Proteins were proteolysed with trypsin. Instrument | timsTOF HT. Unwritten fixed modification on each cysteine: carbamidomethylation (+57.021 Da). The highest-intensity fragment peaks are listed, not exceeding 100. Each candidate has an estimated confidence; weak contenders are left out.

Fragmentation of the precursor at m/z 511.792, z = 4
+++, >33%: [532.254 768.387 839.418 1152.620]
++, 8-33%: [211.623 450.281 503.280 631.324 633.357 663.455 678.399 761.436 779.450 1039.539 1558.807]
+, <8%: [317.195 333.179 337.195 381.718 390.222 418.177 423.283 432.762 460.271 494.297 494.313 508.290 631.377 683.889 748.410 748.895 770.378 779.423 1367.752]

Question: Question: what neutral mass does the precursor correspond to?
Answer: Take the m/z, subtract 1.00728, multiply what remains by 4, and you get 2043.139 Da.

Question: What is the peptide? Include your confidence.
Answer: KAHIVETLLSIAHVPMER
Chance of being right: 99%

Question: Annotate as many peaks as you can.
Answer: y_4+ 532.25 | y_7+ 839.42 | y_10+ 1152.62 | y_6+ 768.39 | y_5+ 631.32 | y_9+ 1039.54 | b_7-H2O+ 761.44 | b_7+ 779.45 | b_4+ 450.28 | b_6+ 678.40 | y_11++ 633.36 | y_12++ 683.89 | b_3+ 337.20 | y_3-NH3+ 418.18 | b_7-NH3++ 381.72 | y_13++ 748.41 | b_7++ 390.22 | b_9-H2O++ 494.30

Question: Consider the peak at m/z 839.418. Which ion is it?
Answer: mz=839.418; ion=y_7+; description=the last 7 residues (AHVPMER), charge 1+

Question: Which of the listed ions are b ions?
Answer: b3, b4, b6 and b7.